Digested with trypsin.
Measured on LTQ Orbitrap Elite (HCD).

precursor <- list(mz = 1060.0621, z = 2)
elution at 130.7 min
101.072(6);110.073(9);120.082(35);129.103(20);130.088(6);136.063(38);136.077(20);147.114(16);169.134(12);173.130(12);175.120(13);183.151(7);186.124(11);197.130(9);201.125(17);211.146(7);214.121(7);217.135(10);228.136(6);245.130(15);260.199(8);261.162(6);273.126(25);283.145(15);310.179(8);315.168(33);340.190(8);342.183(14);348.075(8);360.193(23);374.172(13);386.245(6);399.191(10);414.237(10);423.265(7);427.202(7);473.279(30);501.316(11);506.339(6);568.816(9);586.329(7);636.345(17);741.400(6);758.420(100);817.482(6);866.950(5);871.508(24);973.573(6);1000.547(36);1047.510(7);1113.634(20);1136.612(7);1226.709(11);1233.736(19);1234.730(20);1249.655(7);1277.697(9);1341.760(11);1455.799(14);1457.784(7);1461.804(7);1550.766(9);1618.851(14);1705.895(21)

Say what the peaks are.
y7 758.420, y9 1000.547, b3 315.168, y8 871.508, y15 1705.895, y10 1113.634, Y immonium 136.077, b2 201.125, y13 1455.799, y14 1618.851, y1 175.120, a2 173.130, y11 1226.709, b4 414.237, int(EIP) 340.190, y7-NH3 741.400, Q immonium 101.072, a4 386.245

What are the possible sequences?
SLNVSYNDLIEIPQGTLSR
ID confidence: secure
Could also be: nothing close

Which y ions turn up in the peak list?
y1, y7, y8, y9, y10, y11, y13, y14 and y15.

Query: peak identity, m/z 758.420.
m/z: 758.420 | Ion: y7 | Description: the last 7 residues (PQGTLSR), charge 1+

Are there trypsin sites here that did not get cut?
It has none.